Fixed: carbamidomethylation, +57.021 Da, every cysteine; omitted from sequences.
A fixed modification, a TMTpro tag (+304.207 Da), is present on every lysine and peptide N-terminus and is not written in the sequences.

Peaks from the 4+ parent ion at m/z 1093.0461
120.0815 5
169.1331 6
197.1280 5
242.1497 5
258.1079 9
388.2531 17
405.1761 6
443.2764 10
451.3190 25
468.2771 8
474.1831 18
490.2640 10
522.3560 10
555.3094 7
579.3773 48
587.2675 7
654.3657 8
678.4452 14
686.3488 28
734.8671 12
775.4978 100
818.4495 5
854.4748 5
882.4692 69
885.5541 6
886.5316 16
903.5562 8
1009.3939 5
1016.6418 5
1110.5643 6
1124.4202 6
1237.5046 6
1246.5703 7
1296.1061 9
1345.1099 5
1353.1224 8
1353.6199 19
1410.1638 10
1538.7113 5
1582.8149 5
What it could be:
* YSMPVPMMNIIN[+0.9840]GGEHADNNVDIQEFMIQPVGAK (uncertain, 55%)
* YSMPVPMMNIINGGEHADN[+0.9840]NVDIQEFMIQPVGAK (outside chance, 10%)
* YSMPVPMMNIINGGEHADNN[+0.9840]VDIQEFMIQPVGAK (outside chance, 10%)
The fragments leave the site open.
Fragment matches, assuming the first: 120.08 Imm-F; 169.13 int(PV-CO); 197.13 int(PV); 242.15 int(IQ); 258.11 int(QE); 388.25 y5^2; 405.18 int(QEF); 451.32 y1; 468.28 b1; 474.18 int(PMMN); 522.36 y2; 555.31 b2; 579.38 y3; 587.27 int(PMMNI); 678.45 y4; 686.35 b3; 775.50 y5; 854.47 a5; 882.47 b5; 886.53 y6-NH3; 903.56 y6; 1016.64 y7; 1110.56 b7; 1353.12 b22^2; 1353.62 b22^2 M+1

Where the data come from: The digest was prepared with trypsin. Measured on Orbitrap Fusion Lumos.